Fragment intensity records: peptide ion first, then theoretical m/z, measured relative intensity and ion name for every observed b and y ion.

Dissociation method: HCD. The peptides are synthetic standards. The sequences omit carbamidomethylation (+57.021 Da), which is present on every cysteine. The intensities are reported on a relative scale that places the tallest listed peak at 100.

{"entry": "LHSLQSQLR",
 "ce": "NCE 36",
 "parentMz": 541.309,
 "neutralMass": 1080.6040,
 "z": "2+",
 "data": {"175.119": [14, "y(1)"], "251.150": [61, "b(2)"], "338.182": [8, "b(3)"], "484.767": [24, "y(8)^2"], "503.294": [7, "y(4)"], "631.352": [14, "y(5)"], "744.436": [24, "y(6)"], "831.468": [100, "y(7)"]}}

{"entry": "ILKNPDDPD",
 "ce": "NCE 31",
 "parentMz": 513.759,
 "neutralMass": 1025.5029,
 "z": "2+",
 "data": {"227.175": [11, "b(2)"], "231.098": [100, "y(2)"], "346.124": [10, "y(3)"], "355.270": [4, "b(3)"], "398.714": [1, "b(7)^2"], "469.313": [28, "b(4)"], "558.204": [28, "y(5)"], "566.366": [1, "b(5)"], "672.247": [8, "y(6)"], "681.393": [7, "b(6)"], "796.420": [22, "b(7)"], "800.342": [52, "y(7)"], "913.426": [30, "y(8)"]}}

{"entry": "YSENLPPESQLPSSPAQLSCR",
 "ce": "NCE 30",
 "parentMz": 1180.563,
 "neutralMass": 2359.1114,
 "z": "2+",
 "data": {"175.119": [2, "y(1)"], "251.103": [3, "b(2)"], "335.150": [2, "y(2)"], "380.145": [2, "b(3)"], "422.182": [6, "y(3)"], "494.188": [8, "b(4)"], "535.266": [4, "y(4)"], "607.272": [12, "b(5)"], "663.324": [2, "y(5)"], "704.325": [2, "b(6)"], "828.904": [3, "y(15)^2"], "831.414": [12, "y(7)"], "877.431": [100, "y(16)^2"], "918.446": [4, "y(8)"], "930.420": [1, "b(8)"], "933.973": [1, "y(17)^2"], "1005.478": [2, "y(9)"], "1017.452": [1, "b(9)"], "1102.531": [56, "y(10)"], "1145.511": [3, "b(10)"], "1215.615": [9, "y(11)"], "1258.595": [4, "b(11)"], "1343.674": [4, "y(12)"], "1430.706": [7, "y(13)"], "1559.748": [2, "y(14)"], "1656.801": [9, "y(15)"], "1753.854": [25, "y(16)"]}}

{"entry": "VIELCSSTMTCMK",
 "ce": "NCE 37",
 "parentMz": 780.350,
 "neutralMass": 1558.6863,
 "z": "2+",
 "data": {"147.113": [21, "y(1)"], "213.160": [100, "b(2)"], "278.153": [17, "y(2)"], "342.202": [59, "b(3)"], "438.184": [56, "y(3)"], "539.232": [64, "y(4)"], "670.272": [31, "y(5)"], "771.320": [21, "y(6)"], "858.352": [31, "y(7)"], "945.384": [48, "y(8)"], "1105.414": [50, "y(9)"], "1347.541": [8, "y(11)"]}}

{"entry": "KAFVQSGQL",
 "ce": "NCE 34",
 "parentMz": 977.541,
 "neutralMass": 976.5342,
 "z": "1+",
 "data": {"200.139": [31, "b(2)"], "260.160": [21, "y(2)"], "317.182": [18, "y(3)"], "347.208": [75, "b(3)"], "404.214": [27, "y(4)"], "446.276": [100, "b(4)"], "532.273": [32, "y(5)"], "574.335": [60, "b(5)"], "631.341": [10, "y(6)"], "661.367": [30, "b(6)"], "718.388": [21, "b(7)"], "846.447": [16, "b(8)"]}}

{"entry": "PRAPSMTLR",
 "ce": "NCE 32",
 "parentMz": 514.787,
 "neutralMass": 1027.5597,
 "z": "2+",
 "data": {"175.119": [96, "y(1)"], "254.161": [51, "b(2)"], "288.203": [10, "y(2)"], "325.198": [8, "b(3)"], "389.251": [7, "y(3)"], "466.261": [17, "y(8)^2"], "509.283": [8, "b(5)"], "640.324": [20, "b(6)"], "704.376": [68, "y(6)"], "741.371": [31, "b(7)"], "775.413": [100, "y(7)"], "854.455": [35, "b(8)"]}}

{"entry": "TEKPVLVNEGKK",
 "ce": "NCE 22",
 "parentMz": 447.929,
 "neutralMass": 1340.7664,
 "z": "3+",
 "data": {"147.113": [11, "y(1)"], "231.098": [21, "b(2)"], "278.160": [5, "b(5)^2"], "288.161": [16, "y(5)^2"], "332.229": [15, "y(3)"], "334.703": [27, "b(6)^2"], "337.695": [26, "y(6)^2"], "359.193": [3, "b(3)"], "384.237": [15, "b(7)^2"], "394.237": [8, "y(7)^2"], "441.258": [6, "b(8)^2"], "461.272": [19, "y(4)"], "492.298": [40, "y(9)^2"], "505.779": [6, "b(9)^2"], "555.314": [26, "b(5)"], "556.345": [65, "y(10)^2"], "575.315": [100, "y(5)"], "598.338": [2, "b(11)^2"], "620.867": [9, "y(11)^2"], "668.398": [77, "b(6)"], "674.383": [36, "y(6)"], "767.466": [14, "b(7)"], "787.467": [7, "y(7)"], "881.509": [2, "b(8)"], "983.588": [2, "y(9)"]}}

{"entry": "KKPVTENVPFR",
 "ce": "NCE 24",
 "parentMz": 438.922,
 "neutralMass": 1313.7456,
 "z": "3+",
 "data": {"129.102": [4, "b(2)^2"], "175.119": [4, "y(1)"], "210.124": [15, "y(3)^2"], "227.163": [1, "b(4)^2"], "257.197": [2, "b(2)"], "259.658": [2, "y(4)^2"], "277.687": [1, "b(5)^2"], "316.679": [1, "y(5)^2"], "322.187": [4, "y(2)"], "342.208": [3, "b(6)^2"], "354.250": [1, "b(3)"], "381.201": [1, "y(6)^2"], "399.229": [9, "b(7)^2"], "419.240": [100, "y(3)"], "448.764": [9, "b(8)^2"], "453.318": [2, "b(4)"], "497.290": [1, "b(9)^2"], "518.309": [8, "y(4)"], "529.785": [2, "y(9)^2"], "554.366": [2, "b(5)"], "570.824": [1, "b(10)^2"], "593.833": [2, "y(10)^2"], "632.352": [14, "y(5)"], "683.409": [2, "b(6)"], "761.394": [3, "y(6)"], "797.452": [11, "b(7)"], "862.442": [1, "y(7)"], "896.520": [2, "b(8)"], "961.510": [1, "y(8)"]}}